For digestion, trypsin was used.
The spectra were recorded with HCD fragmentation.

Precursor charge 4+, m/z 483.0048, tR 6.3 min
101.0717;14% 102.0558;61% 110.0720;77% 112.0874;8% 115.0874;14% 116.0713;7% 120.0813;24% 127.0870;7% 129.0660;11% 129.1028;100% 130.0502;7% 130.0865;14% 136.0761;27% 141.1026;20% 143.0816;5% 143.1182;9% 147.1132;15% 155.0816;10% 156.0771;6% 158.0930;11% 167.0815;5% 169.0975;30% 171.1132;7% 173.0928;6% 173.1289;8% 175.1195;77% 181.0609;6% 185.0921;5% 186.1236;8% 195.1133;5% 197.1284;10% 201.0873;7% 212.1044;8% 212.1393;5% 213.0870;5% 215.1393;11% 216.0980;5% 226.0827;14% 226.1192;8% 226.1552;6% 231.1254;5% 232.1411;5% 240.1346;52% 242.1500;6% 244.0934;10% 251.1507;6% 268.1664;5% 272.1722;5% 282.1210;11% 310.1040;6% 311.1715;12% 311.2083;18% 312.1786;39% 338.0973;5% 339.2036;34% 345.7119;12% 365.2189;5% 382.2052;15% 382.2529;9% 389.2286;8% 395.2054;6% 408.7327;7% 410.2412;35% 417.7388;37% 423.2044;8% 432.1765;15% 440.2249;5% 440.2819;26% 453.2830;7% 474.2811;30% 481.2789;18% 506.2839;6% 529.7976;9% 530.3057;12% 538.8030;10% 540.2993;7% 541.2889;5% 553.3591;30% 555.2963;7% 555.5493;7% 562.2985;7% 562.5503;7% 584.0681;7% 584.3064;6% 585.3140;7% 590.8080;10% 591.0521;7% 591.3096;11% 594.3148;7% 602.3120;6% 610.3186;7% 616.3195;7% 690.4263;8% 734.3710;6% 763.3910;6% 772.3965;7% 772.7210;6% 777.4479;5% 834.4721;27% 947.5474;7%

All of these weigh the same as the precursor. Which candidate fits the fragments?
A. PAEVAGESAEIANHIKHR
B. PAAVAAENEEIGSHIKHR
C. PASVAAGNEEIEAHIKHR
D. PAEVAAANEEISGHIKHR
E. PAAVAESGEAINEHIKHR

Answer: B

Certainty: 99%
Interpreted peaks:
102.0558	immonium E
110.0720	immonium H
112.0874	immonium R-NH3
115.0874	internal-AA-CO
141.1026	a(2)+
143.0816	internal-AA
143.1182	internal-AV-CO
158.0930	y(1)-NH3+
169.0975	b(2)+
171.1132	internal-AV
173.0928	internal-AE-CO
175.1195	y(1)+
201.0873	internal-AE
212.1393	a(3)+
216.0980	internal-EN-CO
226.0827	internal-EN-H2O
240.1346	b(3)+
242.1500	internal-AAV
244.0934	internal-EN
251.1507	internal-HI
282.1210	internal-GSH
311.2083	a(4)+
312.1786	y(2)+
339.2036	b(4)+
345.7119	y(5)++
389.2286	y(6)++
395.2054	internal-IGSH
408.7327	y(7)-H2O++
410.2412	b(5)+
417.7388	y(7)++
453.2830	a(6)+
474.2811	y(8)++
481.2789	b(6)+
529.7976	y(9)-H2O++
538.8030	y(9)++
553.3591	y(4)+
594.3148	y(10)-H2O++
610.3186	b(7)+
777.4479	y(6)+
834.4721	y(7)+
947.5474	y(8)+